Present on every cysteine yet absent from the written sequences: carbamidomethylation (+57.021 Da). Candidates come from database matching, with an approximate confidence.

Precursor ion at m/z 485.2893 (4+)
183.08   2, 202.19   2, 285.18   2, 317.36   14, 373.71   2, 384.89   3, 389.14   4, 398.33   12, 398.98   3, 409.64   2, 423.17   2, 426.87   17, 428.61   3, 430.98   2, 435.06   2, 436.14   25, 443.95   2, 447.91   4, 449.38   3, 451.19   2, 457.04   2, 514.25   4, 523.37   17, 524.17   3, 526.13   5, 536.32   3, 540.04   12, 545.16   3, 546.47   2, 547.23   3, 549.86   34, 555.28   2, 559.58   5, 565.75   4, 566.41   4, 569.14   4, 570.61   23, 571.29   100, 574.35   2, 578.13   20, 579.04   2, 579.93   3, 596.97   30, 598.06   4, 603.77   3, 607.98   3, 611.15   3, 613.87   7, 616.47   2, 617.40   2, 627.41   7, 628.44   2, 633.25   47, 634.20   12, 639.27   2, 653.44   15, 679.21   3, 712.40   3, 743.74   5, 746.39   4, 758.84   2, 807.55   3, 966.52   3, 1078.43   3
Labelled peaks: {"y3": 423.17, "y4": 536.32, "y5": 633.25, "y5(2+)": 317.36, "y6": 746.39, "y14(3+)": 571.29, "b9(2+)": 523.37, "b10(2+)": 596.97, "b10(3+)": 398.33, "b11(2+)": 653.44, "b11(3+) or b4-NH3": 436.14, "y5+i": 634.20}
Peptide: VKPQLLKTHFLPLM(ox)EK (0.99)
Chemical formula: C91H152N22O22S
Calculated mass: 1937.1172 Da
Precursor error: +5.6 ppm
From protein: Ryanodine receptor 2 (Ryr2, E9Q401)
Location: 3309-3324
Stretches of unproven order: V1-K2, P3-H9, M14-K16

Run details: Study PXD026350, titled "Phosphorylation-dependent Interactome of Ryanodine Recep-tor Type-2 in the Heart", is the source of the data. Taxon: Mus musculus. Conditions of this sample: material: heart ventricle lysate. Enzymatic digestion was performed using trypsin. MS2 spectra: CID, acquired on LTQ Orbitrap Discovery. Fragment masses are of low resolution, good to about 0.5 m/z.